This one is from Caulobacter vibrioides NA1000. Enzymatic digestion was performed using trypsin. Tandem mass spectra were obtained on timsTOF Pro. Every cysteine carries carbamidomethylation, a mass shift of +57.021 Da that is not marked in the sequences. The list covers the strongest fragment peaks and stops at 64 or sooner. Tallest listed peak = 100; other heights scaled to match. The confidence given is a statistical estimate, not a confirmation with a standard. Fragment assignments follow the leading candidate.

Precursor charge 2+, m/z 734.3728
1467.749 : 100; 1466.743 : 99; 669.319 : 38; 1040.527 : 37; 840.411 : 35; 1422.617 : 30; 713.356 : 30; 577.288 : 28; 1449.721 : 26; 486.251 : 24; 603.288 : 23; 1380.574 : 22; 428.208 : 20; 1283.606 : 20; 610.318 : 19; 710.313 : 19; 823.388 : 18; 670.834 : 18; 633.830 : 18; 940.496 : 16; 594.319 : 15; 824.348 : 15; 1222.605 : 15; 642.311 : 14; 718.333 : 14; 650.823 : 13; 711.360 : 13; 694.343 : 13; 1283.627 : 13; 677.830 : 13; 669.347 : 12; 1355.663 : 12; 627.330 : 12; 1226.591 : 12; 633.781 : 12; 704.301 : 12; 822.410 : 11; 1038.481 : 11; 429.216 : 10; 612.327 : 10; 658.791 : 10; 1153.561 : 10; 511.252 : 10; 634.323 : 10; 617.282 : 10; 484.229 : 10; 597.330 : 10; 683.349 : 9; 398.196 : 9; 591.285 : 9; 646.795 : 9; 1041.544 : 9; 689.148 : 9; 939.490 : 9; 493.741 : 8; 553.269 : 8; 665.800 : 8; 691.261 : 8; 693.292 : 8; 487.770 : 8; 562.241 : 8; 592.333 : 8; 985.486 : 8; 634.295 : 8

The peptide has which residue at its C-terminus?
Leucine or isoleucine, i.e. L/I.

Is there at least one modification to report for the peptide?
No, nothing to report.

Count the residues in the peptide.
14 residues long.

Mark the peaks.
y13-NH3²⁺ (669.32), y9 (1040.53), y7 (840.41), b12-NH3²⁺ (603.29), b5 (428.21), b7-H2O (610.32), y7-NH3 (823.39), b12 (1222.61), y12²⁺ (642.31), y6-H2O (694.34), y12 (1283.63), y13²⁺ (677.83), y11 (1226.59), y7-H2O (822.41), b6-H2O (511.25), y5 (597.33), y8 (939.49)

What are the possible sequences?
{"LAGGETVQDHLTNL": "almost certain, 99%"}

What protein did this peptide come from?
Elongation factor Ts (tsf, B8GWS2), residues 119 to 132.

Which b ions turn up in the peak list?
b5 and b12.

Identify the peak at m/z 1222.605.
Peak at m/z 1222.605, assigned b12: the first 12 residues (LAGGETVQDHLT), charge 1+.